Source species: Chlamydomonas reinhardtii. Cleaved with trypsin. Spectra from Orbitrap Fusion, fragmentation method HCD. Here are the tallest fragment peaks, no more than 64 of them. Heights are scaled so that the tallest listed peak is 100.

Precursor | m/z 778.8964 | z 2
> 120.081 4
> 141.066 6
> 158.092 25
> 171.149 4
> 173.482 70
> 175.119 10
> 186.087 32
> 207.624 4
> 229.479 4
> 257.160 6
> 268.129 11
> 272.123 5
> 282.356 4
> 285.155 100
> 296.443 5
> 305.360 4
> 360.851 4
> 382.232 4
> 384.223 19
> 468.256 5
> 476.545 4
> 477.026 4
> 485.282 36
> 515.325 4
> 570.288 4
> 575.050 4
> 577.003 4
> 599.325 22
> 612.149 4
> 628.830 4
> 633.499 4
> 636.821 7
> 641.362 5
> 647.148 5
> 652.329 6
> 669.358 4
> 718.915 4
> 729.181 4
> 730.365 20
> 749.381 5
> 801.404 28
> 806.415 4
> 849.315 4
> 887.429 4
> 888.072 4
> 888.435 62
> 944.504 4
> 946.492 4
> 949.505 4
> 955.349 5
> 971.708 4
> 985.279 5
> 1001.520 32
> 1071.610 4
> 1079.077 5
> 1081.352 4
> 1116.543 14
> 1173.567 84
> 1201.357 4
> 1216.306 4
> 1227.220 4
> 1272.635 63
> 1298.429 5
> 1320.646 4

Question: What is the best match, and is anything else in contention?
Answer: NAVVGDLSAMNPGGVR
Conf.: 99%

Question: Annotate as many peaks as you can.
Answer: {"y1": 175.119, "y5": 485.282, "y6": 599.325, "y7": 730.365, "y8": 801.404, "y9": 888.435, "y10": 1001.520, "y11": 1116.543, "y12": 1173.567, "y13": 1272.635, "y13 2+": 636.821, "b2": 186.087, "b3": 285.155, "b4": 384.223, "b7": 669.358, "y5-NH3": 468.256, "b3-NH3": 268.129, "b7-NH3": 652.329, "a2": 158.092, "a3": 257.160, "a7": 641.362, "internal VGD": 272.123}

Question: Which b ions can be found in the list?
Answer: b2, b3, b4 and b7.

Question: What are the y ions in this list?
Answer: y1, y5, y6, y7, y8, y9, y10, y11, y12 and y13.

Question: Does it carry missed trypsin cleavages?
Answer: No site was missed.